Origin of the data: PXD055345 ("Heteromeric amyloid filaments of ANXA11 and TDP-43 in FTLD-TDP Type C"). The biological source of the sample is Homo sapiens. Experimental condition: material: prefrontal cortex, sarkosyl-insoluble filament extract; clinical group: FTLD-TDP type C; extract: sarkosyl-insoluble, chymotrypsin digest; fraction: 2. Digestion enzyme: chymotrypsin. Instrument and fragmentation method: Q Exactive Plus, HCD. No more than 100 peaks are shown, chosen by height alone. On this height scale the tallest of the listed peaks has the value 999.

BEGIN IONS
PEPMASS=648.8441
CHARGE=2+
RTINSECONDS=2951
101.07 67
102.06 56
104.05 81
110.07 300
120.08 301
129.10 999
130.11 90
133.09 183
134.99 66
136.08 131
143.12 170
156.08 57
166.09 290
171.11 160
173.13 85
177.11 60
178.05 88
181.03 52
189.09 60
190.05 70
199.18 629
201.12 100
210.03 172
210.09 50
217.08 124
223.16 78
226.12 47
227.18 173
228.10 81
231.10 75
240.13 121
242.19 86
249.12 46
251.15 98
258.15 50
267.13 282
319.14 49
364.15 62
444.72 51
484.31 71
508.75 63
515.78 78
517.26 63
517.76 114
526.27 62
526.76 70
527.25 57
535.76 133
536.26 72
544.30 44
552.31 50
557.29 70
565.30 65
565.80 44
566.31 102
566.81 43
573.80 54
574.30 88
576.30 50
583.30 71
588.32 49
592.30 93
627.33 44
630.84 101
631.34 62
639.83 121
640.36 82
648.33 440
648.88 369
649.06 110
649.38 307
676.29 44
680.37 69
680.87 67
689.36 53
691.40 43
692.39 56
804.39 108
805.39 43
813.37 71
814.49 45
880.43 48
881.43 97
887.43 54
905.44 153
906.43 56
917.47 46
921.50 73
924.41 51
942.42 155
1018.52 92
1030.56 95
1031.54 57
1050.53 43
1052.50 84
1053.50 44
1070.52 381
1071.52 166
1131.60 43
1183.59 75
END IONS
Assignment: ILKEKAMTDTF (0.99)
PTMs: none
Molecular formula: C58H97N13O18S
Monoisotopic mass: 1295.6795 Da
Intensity explained: 36%
Bond coverage: 7 of 10
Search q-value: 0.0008
Source protein: Methylcrotonoyl-CoA carboxylase subunit alpha, mitochondrial (MCCC1, Q96RQ3)
Taxon: Homo sapiens
Stretches of unproven order: K5-M7, T8-D9
Peak assignments:
199.18	a2+
1070.52	y9+
120.08	immonium F
166.09	y1+
267.13	y2+
227.18	b2+
1071.52	y9+ iso1
942.42	y8+
535.76	y9++
639.83	p-H2O++
566.31	b10++
1030.56	b9+
592.30	y10++
1052.50	y9-H2O+
104.05	immonium M
515.78	b9++
1183.59	y10+
536.26	y9++ iso1
484.31	b4+
813.37	y7+
583.30	y10-H2O++
557.29	b10-H2O++
526.76	y9-H2O++
364.15	y3-H2O+
527.25	y9-NH3++
102.06	immonium E
924.41	y8-H2O+
249.12	y2-H2O+
814.49	b7+
1053.50	y9-H2O+ iso1
1131.60	b10+
566.81	b10++ iso1